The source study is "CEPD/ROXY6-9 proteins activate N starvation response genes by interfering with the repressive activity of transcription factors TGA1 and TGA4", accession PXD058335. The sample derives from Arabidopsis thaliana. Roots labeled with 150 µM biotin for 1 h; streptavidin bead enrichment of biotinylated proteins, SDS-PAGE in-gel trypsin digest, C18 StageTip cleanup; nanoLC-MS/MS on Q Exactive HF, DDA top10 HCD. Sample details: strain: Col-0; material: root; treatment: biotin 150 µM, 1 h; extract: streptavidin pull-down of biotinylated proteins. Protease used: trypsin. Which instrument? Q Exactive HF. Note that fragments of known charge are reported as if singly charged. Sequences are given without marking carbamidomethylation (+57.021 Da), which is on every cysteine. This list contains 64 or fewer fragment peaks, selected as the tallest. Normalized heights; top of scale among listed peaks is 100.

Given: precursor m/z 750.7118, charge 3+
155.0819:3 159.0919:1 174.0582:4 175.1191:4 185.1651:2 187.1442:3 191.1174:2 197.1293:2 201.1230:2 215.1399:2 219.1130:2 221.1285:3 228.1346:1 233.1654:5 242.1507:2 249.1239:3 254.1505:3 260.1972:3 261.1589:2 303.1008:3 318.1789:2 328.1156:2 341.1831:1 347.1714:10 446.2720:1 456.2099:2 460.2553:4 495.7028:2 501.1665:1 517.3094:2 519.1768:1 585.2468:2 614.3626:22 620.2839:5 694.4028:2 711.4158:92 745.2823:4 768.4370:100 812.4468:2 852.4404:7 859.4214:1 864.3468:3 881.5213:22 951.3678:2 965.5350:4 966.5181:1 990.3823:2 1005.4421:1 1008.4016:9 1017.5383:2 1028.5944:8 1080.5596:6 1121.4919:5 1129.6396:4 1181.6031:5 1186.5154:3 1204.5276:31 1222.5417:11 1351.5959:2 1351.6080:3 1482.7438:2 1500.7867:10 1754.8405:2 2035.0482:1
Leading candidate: FAQLCEDSGLTFIGPPASAIR
Certainty: high
Not ruled out: -
Modifications: only the fixed ones
Elemental formula: C100H156N26O31S
Intensity explained: 80%
Bonds covered: 14 of 20
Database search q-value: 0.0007
Neutral mass: 2249.114 Da
Identified fragments:
* 768.4370 = y8
* 711.4158 = y7
* 1204.5276 = b11-18
* 881.5213 = y9
* 614.3626 = y6
* 1222.5417 = b11
* 347.1714 = b3
* 1008.4016 = b9
* 1028.5944 = y10
* 1121.4919 = b10
* 233.1654 = int FI-28
* 620.2839 = b5
* 175.1191 = y1
* 460.2553 = b4
* 1129.6396 = y11
* 187.1442 = int LT-28
* 221.1285 = int TF-28
* 249.1239 = int TF
* 155.0819 = int GP
* 261.1589 = int FI
* 219.1130 = b2
* 318.1789 = int FIG
* 197.1293 = int LT-18
* 1351.5959 = b12-18
* 191.1174 = a2
* 517.3094 = y5
* 242.1507 = int QL
* 215.1399 = int LT
* 446.2720 = y4